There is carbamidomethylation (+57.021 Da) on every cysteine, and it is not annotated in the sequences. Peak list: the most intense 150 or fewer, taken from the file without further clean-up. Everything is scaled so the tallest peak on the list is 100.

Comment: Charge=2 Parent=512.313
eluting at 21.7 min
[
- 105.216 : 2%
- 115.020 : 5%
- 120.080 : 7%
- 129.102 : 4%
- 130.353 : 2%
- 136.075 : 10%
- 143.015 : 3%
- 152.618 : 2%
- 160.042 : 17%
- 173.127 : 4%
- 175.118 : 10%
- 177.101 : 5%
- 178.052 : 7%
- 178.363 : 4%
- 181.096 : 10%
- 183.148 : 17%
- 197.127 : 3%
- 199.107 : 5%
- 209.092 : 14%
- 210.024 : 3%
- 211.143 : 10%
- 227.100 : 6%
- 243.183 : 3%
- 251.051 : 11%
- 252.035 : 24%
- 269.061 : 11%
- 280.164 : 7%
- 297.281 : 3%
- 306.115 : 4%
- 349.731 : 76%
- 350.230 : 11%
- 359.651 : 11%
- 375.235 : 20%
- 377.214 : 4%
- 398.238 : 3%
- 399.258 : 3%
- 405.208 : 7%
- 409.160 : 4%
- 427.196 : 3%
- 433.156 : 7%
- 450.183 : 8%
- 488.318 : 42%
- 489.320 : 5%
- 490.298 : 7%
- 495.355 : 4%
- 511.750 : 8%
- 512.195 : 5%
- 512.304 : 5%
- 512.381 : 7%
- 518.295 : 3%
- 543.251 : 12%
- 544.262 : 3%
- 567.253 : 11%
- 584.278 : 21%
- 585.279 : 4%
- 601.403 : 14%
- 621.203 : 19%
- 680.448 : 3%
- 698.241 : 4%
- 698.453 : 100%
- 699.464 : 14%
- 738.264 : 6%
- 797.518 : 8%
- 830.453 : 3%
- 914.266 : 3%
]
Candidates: {"EPVPLLSIR": "confident, 99%"}
PTMs: none
Formula: C47H82N12O13
Calculated mass: 1022.6124 Da
Explained intensity: 52%
Bonds covered: 6 of 8
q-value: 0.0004
Precursor neutral mass: 1022.611 Da
Assignments: 175.118 [y1]; 183.148 [internal PL-CO]; 197.127 [internal PV]; 199.107 [a2]; 209.092 [b2-H2O]; 211.143 [internal PL]; 227.100 [b2]; 349.731 [y6++]; 350.230 [y6++ iso1]; 375.235 [y3]; 399.258 [y7++]; 405.208 [b4-H2O]; 488.318 [y4]; 489.320 [y4 iso1]; 518.295 [b5-H2O]; 601.403 [y5]; 680.448 [y6-H2O]; 698.453 [y6]; 797.518 [y7]

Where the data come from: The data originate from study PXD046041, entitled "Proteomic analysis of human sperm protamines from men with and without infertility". Sample organism: Homo sapiens. The study assesses protamine isoforms and post-translational modifications in human sperm to find how they differ in infertile men with reduced sperm motility or low sperm count. Sperm from fertile normozoospermic men, infertile asthenozoospermic men and infertile oligoasthenoteratozoospermic men were analysed by top-down and bottom-up LC-MS. These bottom-up runs digest gel-isolated protamine bands with trypsin, chymotrypsin or elastase. Sample conditions: material: sperm; extract: acid-extracted protamines, gel bands of protamine 1 and 2. Peptides were produced with trypsin as the protease. MS/MS acquired on Orbitrap Fusion Lumos.